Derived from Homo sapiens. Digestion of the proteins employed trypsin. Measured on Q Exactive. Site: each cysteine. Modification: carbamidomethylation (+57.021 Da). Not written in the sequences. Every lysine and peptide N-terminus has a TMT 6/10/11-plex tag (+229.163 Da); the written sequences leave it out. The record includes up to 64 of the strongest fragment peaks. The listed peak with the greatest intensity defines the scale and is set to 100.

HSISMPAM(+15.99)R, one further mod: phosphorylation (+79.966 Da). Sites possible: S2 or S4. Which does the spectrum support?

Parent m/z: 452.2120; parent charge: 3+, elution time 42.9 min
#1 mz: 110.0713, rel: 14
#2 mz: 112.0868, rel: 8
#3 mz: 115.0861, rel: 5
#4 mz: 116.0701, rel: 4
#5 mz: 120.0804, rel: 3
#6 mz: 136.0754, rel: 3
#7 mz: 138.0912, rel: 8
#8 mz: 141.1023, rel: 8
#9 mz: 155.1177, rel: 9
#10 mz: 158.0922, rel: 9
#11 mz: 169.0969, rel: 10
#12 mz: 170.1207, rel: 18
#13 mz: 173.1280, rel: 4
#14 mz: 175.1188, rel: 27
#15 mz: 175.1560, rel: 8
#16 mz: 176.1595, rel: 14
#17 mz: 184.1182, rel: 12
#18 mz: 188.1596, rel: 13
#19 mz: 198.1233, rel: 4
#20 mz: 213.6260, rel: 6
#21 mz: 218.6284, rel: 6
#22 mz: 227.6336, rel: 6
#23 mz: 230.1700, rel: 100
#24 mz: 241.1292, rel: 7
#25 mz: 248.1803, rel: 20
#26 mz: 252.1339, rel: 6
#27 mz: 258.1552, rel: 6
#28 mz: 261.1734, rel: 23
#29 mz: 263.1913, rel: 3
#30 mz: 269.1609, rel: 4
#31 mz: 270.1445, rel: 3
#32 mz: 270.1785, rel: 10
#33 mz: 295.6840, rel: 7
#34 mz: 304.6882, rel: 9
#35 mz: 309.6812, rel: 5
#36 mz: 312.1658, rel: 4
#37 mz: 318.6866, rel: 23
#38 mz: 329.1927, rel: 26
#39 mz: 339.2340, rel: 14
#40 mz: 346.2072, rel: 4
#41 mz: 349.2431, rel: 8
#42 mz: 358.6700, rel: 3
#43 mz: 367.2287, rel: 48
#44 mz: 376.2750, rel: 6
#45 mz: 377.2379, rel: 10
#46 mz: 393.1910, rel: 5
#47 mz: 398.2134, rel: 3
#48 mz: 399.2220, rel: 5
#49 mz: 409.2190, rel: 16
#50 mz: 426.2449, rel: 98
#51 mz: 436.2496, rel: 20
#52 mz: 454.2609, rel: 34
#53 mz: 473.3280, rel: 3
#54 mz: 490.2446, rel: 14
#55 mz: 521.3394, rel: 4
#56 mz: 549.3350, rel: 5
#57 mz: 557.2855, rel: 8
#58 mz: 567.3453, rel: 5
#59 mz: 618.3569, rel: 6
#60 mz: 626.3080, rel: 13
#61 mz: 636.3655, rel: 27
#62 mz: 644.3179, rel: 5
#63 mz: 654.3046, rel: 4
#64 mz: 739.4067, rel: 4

Judged by b2++ at 227.6336, b2 at 454.2609 and b3 at 567.3453, the fit is to S4 and not to S2. Result: site S4, HSIS(+79.97)MPAM(+15.99)R.

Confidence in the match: 99%
Ions assigned: 110.07 Imm-H, 112.09 Imm-R-NH3, 158.09 y1-NH3, 175.12 y1, 184.12 b1++, 218.63 b2-H2O++, 227.63 b2++, 230.17 intact tag, 258.16 y2-CH4SO, 318.69 b4-H3PO4++, 329.19 y3-CH4SO, 339.23 a1, 358.67 b4-H2O++, 367.23 b1, 393.19 y3, 426.24 y4-CH4SO, 436.25 b2-H2O, 454.26 b2, 490.24 y4, 549.34 b3-H2O, 557.29 y5-CH4SO, 567.35 b3, 636.37 b4-H3PO4